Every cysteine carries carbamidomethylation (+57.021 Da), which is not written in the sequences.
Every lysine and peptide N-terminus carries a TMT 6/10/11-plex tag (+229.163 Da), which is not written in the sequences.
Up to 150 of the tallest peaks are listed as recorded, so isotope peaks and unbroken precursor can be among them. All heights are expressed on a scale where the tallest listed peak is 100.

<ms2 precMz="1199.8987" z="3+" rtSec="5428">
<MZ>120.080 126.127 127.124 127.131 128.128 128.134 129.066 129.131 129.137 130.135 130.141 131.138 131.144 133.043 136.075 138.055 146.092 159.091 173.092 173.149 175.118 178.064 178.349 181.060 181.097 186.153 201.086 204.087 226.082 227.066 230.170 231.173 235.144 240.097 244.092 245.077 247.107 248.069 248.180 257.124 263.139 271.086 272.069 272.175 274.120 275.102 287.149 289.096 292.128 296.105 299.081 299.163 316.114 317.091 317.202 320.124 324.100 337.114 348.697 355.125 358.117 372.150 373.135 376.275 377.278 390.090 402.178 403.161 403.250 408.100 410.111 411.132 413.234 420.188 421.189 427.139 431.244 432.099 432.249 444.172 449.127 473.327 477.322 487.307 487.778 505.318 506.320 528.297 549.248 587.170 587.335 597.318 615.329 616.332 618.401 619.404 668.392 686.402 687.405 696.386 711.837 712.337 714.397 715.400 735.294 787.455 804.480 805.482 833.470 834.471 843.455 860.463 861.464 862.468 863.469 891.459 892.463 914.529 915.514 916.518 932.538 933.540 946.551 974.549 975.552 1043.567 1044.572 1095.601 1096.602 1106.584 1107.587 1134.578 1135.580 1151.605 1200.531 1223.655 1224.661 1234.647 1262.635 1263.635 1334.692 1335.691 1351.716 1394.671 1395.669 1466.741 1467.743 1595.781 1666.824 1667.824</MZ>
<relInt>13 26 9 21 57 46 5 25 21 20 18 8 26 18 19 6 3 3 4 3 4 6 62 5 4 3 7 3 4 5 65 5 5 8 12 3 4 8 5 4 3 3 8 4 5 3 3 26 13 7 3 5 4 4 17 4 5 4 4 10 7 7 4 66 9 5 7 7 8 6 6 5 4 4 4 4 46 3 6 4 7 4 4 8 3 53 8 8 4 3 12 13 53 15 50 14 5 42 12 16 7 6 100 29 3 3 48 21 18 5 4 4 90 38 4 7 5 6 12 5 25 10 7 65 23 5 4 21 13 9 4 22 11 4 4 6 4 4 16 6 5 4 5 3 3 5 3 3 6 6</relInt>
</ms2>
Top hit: SNPSVFLCQCSCYVAEDQQYQWLEK - 0.99
Mods: only the fixed ones | Formula: C152[13C]8H239N37[15N]2O49S3 | Calculated monoisotopic mass: 3596.6780 Da | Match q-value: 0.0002 | Protein: Proteasome assembly chaperone 1 (PSMG1, O95456) | Position in protein: 128-152 | Measured neutral mass: 3596.674 Da | Residues whose order the peaks leave open: C10-V14
Annotated peaks: {"120.080": "immonium F", "126.127": "reporter", "127.124": "reporter", "127.131": "reporter", "128.128": "reporter", "128.134": "reporter", "129.131": "reporter", "129.137": "reporter", "130.135": "reporter", "130.141": "reporter", "131.138": "reporter", "131.144": "reporter", "133.043": "immonium C(cam)", "136.075": "immonium Y", "159.091": "immonium W", "173.092": "internal AE-CO", "201.086": "internal AE", "227.066": "internal ED-H2O", "230.170": "tag ion", "231.173": "tag ion isotope", "235.144": "internal YV-CO", "244.092": "internal DQ", "245.077": "internal ED", "248.069": "internal CS", "257.124": "internal QQ", "263.139": "internal YV", "274.120": "internal LC", "289.096": "internal CQ", "292.128": "internal QY", "296.105": "internal CY-CO", "316.114": "internal AED", "317.202": "b1", "324.100": "internal CY", "355.125": "internal EDQ-H2O", "372.150": "internal DQQ", "373.135": "internal EDQ", "376.275": "y1", "377.278": "y1 isotope", "390.090": "internal CSC-H2O", "402.178": "internal LCQ", "403.250": "a2", "408.100": "internal CSC", "411.132": "internal SCY", "413.234": "b2-H2O", "420.188": "internal QQY", "421.189": "internal FLC", "431.244": "b2", "432.249": "b2 isotope", "444.172": "internal AEDQ", "449.127": "internal CQC", "487.307": "y2-H2O", "505.318": "y2", "506.320": "y2 isotope", "528.297": "b3", "549.248": "internal FLCQ", "587.335": "a4", "597.318": "b4-H2O", "615.329": "b4", "616.332": "b4 isotope", "618.401": "y3", "619.404": "y3 isotope", "686.402": "a5", "687.405": "a5 isotope", "696.386": "b5-H2O", "714.397": "b5", "715.400": "b5 isotope", "787.455": "y4-NH3", "804.480": "y4", "805.482": "y4 isotope", "833.470": "a6", "834.471": "a6 isotope", "843.455": "b6-H2O", "861.464": "b6", "862.468": "b6 isotope", "863.469": "b6 2nd isotope", "914.529": "y5-H2O", "915.514": "y5-NH3", "916.518": "y5-NH3 isotope", "932.538": "y5", "933.540": "y5 isotope", "946.551": "a7", "974.549": "b7", "975.552": "b7 isotope", "1095.601": "y6", "1096.602": "y6 isotope", "1106.584": "a8", "1107.587": "a8 isotope", "1134.578": "b8", "1135.580": "b8 isotope", "1223.655": "y7", "1224.661": "y7 isotope", "1234.647": "a9", "1262.635": "b9", "1263.635": "b9 isotope", "1334.692": "y8-NH3", "1335.691": "y8-NH3 isotope", "1351.716": "y8", "1466.741": "y9", "1467.743": "y9 isotope", "1595.781": "y10", "1666.824": "y11", "1667.824": "y11 isotope"}

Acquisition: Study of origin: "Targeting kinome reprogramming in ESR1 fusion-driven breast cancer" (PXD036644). The study's record names Homo sapiens and Mus musculus. Sample details: material: patient-derived xenograft tumor; clinical group: ER-positive breast cancer; fraction: 05. Cleavage enzyme: trypsin. How were the spectra acquired? On LTQ Orbitrap, using HCD.